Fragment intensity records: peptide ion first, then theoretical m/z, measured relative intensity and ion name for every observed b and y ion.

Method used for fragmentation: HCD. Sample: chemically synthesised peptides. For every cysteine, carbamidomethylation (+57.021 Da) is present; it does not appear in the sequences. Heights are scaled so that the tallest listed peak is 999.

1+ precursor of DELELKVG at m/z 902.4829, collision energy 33
175.108	11	y2
245.077	746	b2
303.203	377	y3
358.161	778	b3
416.287	145	y4
487.203	999	b4
545.329	34	y5
600.288	197	b5
658.413	22	y6
728.383	27	b6
787.456	13	y7
827.451	324	b7

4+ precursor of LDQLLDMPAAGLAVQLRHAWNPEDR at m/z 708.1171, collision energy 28
175.119	97	y1
229.118	201	b2
290.146	53	y2
357.177	506	b3
470.261	190	b4
507.595	10	y12^3
516.241	33	y4
568.969	11	y14^3
583.345	52	b5
587.976	25	y15^3
590.784	17	y9^2
611.655	41	y16^3
630.284	19	y5
635.334	23	y17^3
647.326	85	y10^2
667.685	999	y18^3
698.372	42	b6
711.355	283	y11^2
711.365	283	y19^3
749.708	104	y20^3
760.889	141	y12^2
787.402	113	y21^3
796.408	217	y13^2
816.363	27	y6
825.097	31	y22^3
829.412	48	b7
852.950	72	y14^2
867.783	7	y23^3
881.461	357	y15^2
916.979	220	y16^2
952.498	147	y17^2
997.502	10	b9
1001.024	599	y18^2
1024.459	8	y8
1066.545	57	y19^2
1124.058	108	y20^2
1125.561	40	b11
1180.600	29	y21^2
1237.142	8	y22^2
1238.645	6	b12

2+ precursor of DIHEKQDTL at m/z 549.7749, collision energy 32
132.102	183	y1
233.150	242	y2
366.177	323	b3
376.190	45	b6^2
433.704	162	b7^2
435.719	999	y7^2
476.235	61	y4
484.228	151	b8^2
492.261	158	y8^2
495.220	227	b4
604.330	184	y5
733.373	359	y6
751.373	103	b6
866.400	158	b7
870.432	333	y7
967.448	78	b8

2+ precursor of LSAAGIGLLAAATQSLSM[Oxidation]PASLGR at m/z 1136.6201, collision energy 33
175.119	90	y1
201.123	44	b2
232.140	297	y2
272.160	83	b3
343.198	61	b4
345.224	150	y3
400.219	350	b5
432.257	272	y4
503.294	41	y5
513.303	137	b6
570.325	274	b7
600.346	999	y6
683.409	352	b8
747.382	140	y7
796.493	86	b9
834.414	249	y8
867.530	85	b10
938.567	47	b11
947.498	101	y9
1009.604	21	b12
1034.530	234	y10
1110.652	26	b13
1162.589	123	y11
1263.636	285	y12
1334.673	337	y13
1405.710	403	y14
1476.748	411	y15
1525.858	284	b17
1589.832	202	y16
1702.916	44	y17
1759.937	148	y18

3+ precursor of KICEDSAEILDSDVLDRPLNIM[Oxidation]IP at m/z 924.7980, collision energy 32
116.071	999	y1
229.155	372	y2
242.186	64	b2
376.190	43	y3
402.217	79	b3
467.203	94	b8^2
523.745	115	b9^2
531.260	70	b4
580.287	111	b10^2
637.800	58	b11^2
646.286	177	b5
681.316	69	b12^2
738.830	106	b13^2
804.356	146	b7
933.398	577	b8
980.470	308	b17^2
1046.482	488	b9
1084.582	51	y9
1085.538	192	b19^2
1142.560	546	b20^2
1159.566	103	b10
1186.089	48	y21^2
1197.666	45	y10
1199.102	188	b21^2
1272.620	193	b22^2
1274.593	90	b11
1329.162	48	b23^2
1476.652	60	b13

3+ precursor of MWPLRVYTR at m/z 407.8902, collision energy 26
175.119	15	y1
318.127	45	b2
347.703	4	y5^2
392.220	25	b6^2
404.245	13	y6^2
439.230	3	y3
452.772	999	y7^2
538.298	11	y4
545.811	205	y8^2

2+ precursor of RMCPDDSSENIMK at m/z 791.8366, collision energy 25
147.113	724	y1
278.153	999	y2
448.180	241	b3
505.280	350	y4
539.700	146	b9^2
596.721	579	b10^2
653.264	477	b11^2
660.259	370	b5
775.286	630	b6
808.387	531	y7
923.414	364	y8
949.350	251	b8
1078.393	475	b9
1192.436	998	b10
1305.520	850	b11
1436.560	805	b12